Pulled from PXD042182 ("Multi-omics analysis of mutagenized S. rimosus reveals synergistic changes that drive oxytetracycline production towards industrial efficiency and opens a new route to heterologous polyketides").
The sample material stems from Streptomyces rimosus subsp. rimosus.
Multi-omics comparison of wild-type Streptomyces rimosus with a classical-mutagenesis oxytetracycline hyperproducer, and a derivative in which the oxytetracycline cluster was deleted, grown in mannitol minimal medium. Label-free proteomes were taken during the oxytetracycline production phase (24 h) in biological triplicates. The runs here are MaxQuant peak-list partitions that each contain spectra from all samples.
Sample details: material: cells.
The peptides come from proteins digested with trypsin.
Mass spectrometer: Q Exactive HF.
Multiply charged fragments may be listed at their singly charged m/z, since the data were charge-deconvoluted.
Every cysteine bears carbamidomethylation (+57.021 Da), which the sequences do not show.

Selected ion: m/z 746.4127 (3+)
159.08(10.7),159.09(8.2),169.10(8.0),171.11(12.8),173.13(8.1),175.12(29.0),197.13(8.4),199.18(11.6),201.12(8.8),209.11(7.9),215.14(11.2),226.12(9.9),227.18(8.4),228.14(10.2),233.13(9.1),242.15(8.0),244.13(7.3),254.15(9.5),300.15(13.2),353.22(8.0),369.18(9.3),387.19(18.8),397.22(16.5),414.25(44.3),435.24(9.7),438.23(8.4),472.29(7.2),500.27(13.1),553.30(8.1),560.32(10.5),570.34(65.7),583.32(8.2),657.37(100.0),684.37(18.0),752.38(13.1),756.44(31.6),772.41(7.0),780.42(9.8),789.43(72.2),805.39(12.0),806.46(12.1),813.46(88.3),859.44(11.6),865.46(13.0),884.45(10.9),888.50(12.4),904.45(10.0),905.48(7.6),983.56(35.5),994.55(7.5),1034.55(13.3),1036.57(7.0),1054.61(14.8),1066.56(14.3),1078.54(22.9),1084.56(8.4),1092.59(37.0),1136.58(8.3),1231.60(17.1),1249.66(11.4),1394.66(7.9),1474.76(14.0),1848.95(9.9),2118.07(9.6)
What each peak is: 175.12 [y1] | 414.25 [y4] | 570.34 [y6] | 657.37 [y7] | 756.44 [y8] | 813.46 [y9] | 983.56 [y11] | 1054.61 [y12] | 159.08 [b2] | 387.19 [b4] | 500.27 [b5] | 884.45 [b9] | 1084.56 [b11] | 397.22 [y4-NH3] | 254.15 [b3-H2O] | 369.18 [b4-H2O] | 553.30 [b6-H2O] | 1066.56 [b11-H2O] | 169.10 [internal PA] | 171.11 [internal VA] | 173.13 [internal VT-CO] | 197.13 [internal VP] | 201.12 [internal VT] | 226.12 [internal GVS-H2O] | 228.14 [internal QV] | 242.15 [internal LAG] | 244.13 [internal GVS] | 300.15 [internal ALD]
Matches:
1. SALDLAGQQVTVAGLGVSGVPAAR (confident, 99%)
PTMs: none
Monoisotopic mass: 2236.2175 Da
Explained intensity: 57%
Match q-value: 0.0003
Neutral mass: 2236.216 Da